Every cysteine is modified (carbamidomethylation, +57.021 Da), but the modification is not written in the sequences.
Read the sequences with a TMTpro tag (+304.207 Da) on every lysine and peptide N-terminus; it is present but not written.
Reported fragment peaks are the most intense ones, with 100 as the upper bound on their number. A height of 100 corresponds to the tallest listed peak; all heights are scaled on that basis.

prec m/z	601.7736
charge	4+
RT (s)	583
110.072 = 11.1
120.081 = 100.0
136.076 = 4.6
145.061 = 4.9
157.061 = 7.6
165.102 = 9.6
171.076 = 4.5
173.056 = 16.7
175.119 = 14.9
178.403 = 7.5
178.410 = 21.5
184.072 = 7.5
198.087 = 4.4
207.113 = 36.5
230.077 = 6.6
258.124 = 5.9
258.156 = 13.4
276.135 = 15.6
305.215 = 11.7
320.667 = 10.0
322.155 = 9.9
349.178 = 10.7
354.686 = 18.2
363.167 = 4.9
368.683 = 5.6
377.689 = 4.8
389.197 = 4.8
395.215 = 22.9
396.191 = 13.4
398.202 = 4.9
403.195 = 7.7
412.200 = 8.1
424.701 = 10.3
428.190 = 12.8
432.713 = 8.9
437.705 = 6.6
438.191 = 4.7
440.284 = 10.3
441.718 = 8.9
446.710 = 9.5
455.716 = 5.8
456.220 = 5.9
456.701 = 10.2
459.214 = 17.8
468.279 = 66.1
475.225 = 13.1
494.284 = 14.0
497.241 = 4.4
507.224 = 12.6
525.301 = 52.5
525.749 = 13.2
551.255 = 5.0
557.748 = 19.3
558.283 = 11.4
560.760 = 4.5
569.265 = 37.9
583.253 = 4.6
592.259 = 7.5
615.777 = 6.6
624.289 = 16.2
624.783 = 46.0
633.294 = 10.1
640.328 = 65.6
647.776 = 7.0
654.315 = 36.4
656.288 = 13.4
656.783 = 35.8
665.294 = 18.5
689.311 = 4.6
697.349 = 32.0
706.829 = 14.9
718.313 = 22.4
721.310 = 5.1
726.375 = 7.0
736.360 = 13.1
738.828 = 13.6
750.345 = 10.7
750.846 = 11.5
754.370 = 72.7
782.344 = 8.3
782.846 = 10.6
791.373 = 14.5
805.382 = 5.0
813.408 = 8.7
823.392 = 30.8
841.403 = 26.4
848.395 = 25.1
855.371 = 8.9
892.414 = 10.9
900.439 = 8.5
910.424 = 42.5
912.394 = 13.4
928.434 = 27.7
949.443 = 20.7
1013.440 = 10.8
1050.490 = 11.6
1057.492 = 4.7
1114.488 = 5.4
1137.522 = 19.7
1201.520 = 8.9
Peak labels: F immonium = 120.08; b5 = 754.37; b1 = 468.28; b3 = 640.33; b2 = 525.30; b7-H2O = 910.42; y5-CH4SO = 654.32; y11-NH3^2+ = 656.78; b4 = 697.35; b6-H2O = 823.39; b7 = 928.43; b6 = 841.40; y7-CH4SO = 848.40; y3-CH4SO = 395.22; y5 = 718.31; y8-CH4SO = 949.44; y10-CH4SO = 1137.52; y9^2+ = 557.75; y11^2+ = 665.29; y3 = 459.21; internal-GD = 173.06; internal-FQ = 276.14; y12-CH4SO^2+ = 706.83; y1 = 175.12; y6-CH4SO = 791.37; y4-CH4SO = 494.28; y12^2+ = 738.83; y2-CH4SO = 258.16; y6-CH4SO^2+ = 396.19; y11-H2O^2+ = 656.29; y7 = 912.39; y9-CH4SO^2+ = 525.75; y8-CH4SO^2+ = 475.23; b5-H2O = 736.36; y6^2+ = 428.19; y8^2+ = 507.22; cleaved tag = 305.22; y9-CH4SO = 1050.49; y13-CH4SO^2+ isotope = 750.85; y4 = 558.28; H immonium = 110.07; y8 = 1013.44; y13-CH4SO^2+ = 750.35; y13^2+ isotope = 782.85; y7-CH4SO^2+ = 424.70; a1 = 440.28; y7^2+ = 456.70; y11-CH4SO^2+ = 633.29; y2 = 322.16; y6 = 855.37; y10 = 1201.52; a6 = 813.41; a7 = 900.44; y13^2+ = 782.34; y10-H2O^2+ = 592.26; a5 = 726.38; internal-GDG = 230.08; y9 = 1114.49; internal-GS = 145.06; internal-SFQ = 363.17; b8-H2O = 1057.49; Y immonium = 136.08
Peptide candidates:
  YGDGGSSFQSTTGHCVHM[+15.9949]R	99%
Molecular formula: C93[13C]7H151N29[15N]2O34S2
Mass error: -0.2 ppm
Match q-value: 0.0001
Source protein: Heterogeneous nuclear ribonucleoprotein H2 (HNRNPH2, P55795)
Location: 276-294
Measured neutral mass: 2403.065 Da
Stretches of unproven order: none

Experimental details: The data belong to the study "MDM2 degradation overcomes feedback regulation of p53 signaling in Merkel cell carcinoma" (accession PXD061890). Taxonomy: Homo sapiens. Proteolysis was carried out with trypsin. Mass spectrometer: Orbitrap Fusion Lumos. Fragmentation method: HCD.